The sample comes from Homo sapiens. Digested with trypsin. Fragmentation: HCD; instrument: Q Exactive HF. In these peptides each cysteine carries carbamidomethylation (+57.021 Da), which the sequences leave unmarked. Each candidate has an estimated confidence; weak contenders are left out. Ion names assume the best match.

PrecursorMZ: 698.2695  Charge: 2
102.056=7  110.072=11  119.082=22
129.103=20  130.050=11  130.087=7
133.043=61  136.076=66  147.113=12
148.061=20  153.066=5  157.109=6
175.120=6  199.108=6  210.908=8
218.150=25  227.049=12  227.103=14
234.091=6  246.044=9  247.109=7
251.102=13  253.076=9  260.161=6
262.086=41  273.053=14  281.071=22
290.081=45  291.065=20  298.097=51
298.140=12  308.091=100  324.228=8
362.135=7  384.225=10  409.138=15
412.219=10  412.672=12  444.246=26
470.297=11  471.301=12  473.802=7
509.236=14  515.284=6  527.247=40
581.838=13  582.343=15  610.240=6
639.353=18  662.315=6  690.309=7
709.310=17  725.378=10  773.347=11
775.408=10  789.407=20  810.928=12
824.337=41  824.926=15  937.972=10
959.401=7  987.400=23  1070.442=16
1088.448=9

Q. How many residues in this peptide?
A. Peptide length = 12 residues.

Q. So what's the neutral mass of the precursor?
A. The calculation (m/z − 1.00728) × 2 returns 1394.524 Da.

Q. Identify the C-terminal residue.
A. Glutamate (E)

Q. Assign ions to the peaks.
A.
308.091  y2
136.076  immonium Y
133.043  a1
298.097  b2
290.081  y2-18
824.337  b8
262.086  int. TC
527.247  int. PGTGVD
987.400  b9
148.061  y1
709.310  b7
1070.442  b10-18
409.138  y3
412.672  b8^2+
130.050  y1-18
110.072  immonium H
412.219  int. PGTGV
1088.448  b10
102.056  immonium E
959.401  a9
234.091  int. TC-28
610.240  b6

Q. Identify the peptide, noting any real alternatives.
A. CHPGTGVDYTCE
Reliability: 99%
Competing matches: -

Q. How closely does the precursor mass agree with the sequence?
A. Using the theoretical m/z of 698.2688, one obtains an error of +1.0 ppm.

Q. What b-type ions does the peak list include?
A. b2, b6, b7, b8, b9 and b10.